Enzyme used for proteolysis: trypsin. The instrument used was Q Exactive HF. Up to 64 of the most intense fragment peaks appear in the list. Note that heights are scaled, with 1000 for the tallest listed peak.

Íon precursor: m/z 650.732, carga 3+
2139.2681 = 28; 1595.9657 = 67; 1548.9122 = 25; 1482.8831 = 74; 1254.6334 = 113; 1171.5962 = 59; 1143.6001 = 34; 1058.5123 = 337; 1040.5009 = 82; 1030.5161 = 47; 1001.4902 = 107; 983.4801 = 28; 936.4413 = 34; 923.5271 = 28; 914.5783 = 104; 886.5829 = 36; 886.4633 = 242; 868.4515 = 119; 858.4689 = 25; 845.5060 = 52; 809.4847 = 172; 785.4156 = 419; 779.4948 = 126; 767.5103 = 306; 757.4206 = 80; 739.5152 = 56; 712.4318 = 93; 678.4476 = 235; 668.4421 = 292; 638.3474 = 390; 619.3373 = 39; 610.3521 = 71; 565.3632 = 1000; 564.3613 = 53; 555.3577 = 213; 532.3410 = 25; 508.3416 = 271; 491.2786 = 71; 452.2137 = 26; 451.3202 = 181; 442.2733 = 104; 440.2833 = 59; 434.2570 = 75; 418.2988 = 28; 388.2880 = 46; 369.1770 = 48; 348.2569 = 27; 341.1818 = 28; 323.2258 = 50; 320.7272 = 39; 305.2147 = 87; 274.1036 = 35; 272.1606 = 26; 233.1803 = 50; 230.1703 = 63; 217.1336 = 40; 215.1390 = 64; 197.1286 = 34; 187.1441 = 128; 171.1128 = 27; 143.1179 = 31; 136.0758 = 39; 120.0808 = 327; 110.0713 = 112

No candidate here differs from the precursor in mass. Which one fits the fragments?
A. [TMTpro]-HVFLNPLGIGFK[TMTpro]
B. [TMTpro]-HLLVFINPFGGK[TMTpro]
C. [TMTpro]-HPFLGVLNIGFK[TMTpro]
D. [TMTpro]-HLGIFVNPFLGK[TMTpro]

B
Number of matched b and y ions: 2 for A, 11 for B, 2 for C and 4 for D.

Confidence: 99%
Fragment ions: 110.0713: imm. H, 120.0808: imm. F, 305.2147: whole tag, 442.2733: b1, 451.3202: y1, 508.3416: y2, 555.3577: b2, 565.3632: y3, 668.4421: b3, 712.4318: y4, 739.5152: a4, 767.5103: b4, 809.4847: y5, 886.5829: a5, 914.5783: b5, 923.5271: y6